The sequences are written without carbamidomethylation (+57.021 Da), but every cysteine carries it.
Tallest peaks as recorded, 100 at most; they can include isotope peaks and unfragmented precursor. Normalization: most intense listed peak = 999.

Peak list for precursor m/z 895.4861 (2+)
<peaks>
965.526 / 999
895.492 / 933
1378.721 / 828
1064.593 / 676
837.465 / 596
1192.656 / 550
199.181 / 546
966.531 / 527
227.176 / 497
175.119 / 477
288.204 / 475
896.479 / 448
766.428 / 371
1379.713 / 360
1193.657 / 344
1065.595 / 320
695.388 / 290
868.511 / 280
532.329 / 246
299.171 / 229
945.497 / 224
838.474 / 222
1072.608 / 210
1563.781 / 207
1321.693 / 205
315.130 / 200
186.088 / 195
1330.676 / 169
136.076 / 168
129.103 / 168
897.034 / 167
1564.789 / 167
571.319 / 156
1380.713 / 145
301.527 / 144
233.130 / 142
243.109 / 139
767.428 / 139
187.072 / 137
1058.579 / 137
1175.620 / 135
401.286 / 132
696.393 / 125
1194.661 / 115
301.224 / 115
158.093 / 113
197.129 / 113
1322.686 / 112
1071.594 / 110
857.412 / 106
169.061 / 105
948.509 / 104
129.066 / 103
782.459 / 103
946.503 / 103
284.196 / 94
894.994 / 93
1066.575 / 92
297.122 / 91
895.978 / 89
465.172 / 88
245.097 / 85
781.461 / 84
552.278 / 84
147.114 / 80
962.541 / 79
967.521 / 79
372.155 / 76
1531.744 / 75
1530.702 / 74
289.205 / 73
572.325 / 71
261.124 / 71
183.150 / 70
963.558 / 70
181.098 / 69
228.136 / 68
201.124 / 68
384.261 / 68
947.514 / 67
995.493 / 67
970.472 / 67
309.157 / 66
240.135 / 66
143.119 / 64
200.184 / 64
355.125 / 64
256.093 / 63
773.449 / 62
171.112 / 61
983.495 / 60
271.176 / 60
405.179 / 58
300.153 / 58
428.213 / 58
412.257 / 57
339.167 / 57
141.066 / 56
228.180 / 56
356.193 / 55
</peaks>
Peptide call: LLGQGEQVQAAYMLIR (99%)
Precursor error: +1.1 ppm
Explained intensity: 65%
Bond coverage: 14 of 15
Order not fixed by the main ion series: none
Fragment annotation: 136.076: Imm-Y | 143.119: internal LG-CO | 158.093: y1-NH3 | 169.061: internal GE-H2O | 171.112: internal LG | 175.119: y1 | 186.088: internal GQ | 187.072: internal GE | 199.181: a2 | 200.184: a2 isotope | 227.176: b2 | 228.136: internal QV | 228.180: b2 isotope | 243.109: internal GQG | 271.176: y2-NH3 | 284.196: b3 | 288.204: y2 | 289.205: y2 isotope | 297.122: internal QGE-H2O | 299.171: internal LGQ | 315.130: internal QGE | 356.193: internal QVQ | 372.155: internal GQGE | 384.261: y3-NH3 | 401.286: y3 | 412.257: b4 | 532.329: y4 | 695.388: y5 | 696.393: y5 isotope | 766.428: y6 | 767.428: y6 isotope | 837.465: y7 | 838.474: y7 isotope | 965.526: y8 | 966.531: y8 isotope | 1064.593: y9 | 1065.595: y9 isotope | 1175.620: y10-NH3 | 1192.656: y10 | 1193.657: y10 isotope | 1194.661: y10 2nd isotope | 1321.693: y11 | 1322.686: y11 isotope | 1378.721: y12 | 1379.713: y12 isotope | 1380.713: y12 2nd isotope | 1563.781: y14 | 1564.789: y14 isotope

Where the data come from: The specimen is from Streptomyces peucetius subsp. caesius. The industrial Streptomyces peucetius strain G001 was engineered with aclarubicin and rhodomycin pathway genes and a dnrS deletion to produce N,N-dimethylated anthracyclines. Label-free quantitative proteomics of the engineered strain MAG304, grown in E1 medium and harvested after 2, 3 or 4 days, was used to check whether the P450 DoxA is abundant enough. Enzyme: trypsin. Mass spectrometer: Q Exactive HF. Fragmentation method: HCD.